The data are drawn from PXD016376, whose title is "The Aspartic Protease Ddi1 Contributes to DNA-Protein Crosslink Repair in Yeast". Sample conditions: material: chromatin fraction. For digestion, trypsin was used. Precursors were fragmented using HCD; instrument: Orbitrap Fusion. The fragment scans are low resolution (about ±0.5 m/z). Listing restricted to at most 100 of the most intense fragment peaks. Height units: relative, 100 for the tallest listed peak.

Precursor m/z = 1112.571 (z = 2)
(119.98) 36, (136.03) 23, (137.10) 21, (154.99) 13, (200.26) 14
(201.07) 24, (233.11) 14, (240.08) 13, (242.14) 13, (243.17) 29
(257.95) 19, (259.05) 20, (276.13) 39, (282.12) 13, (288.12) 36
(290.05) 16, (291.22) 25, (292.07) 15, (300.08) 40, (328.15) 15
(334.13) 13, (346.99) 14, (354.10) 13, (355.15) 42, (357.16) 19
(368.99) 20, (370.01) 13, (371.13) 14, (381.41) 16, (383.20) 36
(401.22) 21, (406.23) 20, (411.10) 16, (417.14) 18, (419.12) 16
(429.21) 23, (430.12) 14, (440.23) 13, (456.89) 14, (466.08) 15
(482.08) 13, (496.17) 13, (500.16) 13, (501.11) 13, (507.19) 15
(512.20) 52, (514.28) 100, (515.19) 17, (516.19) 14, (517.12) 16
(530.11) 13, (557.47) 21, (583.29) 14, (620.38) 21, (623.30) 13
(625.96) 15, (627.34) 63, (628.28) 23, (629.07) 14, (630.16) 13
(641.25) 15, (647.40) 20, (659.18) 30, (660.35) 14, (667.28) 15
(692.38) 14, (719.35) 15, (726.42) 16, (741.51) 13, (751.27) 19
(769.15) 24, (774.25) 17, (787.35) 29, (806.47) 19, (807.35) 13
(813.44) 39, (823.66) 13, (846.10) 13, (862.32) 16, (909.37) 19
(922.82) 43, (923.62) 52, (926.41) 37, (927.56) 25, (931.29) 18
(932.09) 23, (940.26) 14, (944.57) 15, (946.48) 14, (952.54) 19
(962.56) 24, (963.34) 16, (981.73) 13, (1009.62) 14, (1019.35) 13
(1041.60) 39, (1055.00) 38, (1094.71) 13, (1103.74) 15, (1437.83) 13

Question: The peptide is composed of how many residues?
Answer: 20 residues long.

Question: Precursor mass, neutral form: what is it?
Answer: 2223.127 Da, calculated as (m/z − 1.00728) × 2.

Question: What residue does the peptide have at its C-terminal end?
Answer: Arginine, i.e. R.

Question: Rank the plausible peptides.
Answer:
- ETGLEEQPEVADISVLPEIR (confidence 0.99)

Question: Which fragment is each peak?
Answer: [(288.12, "y2 or b3"), (383.20, "b4-H2O"), (401.22, "b4"), (417.14, "y3"), (512.20, "b5-H2O"), (514.28, "y4"), (515.19, "y4 isotope"), (530.11, "b5"), (627.34, "y5"), (628.28, "y5 isotope"), (641.25, "b6-H2O"), (659.18, "b6"), (660.35, "b6 isotope"), (719.35, "y13 2+"), (726.42, "y6"), (787.35, "b7"), (813.44, "y7"), (926.41, "y8"), (927.56, "y8 isotope"), (1041.60, "y9"), (1103.74, "p-H2O 2+"), (1437.83, "y13")]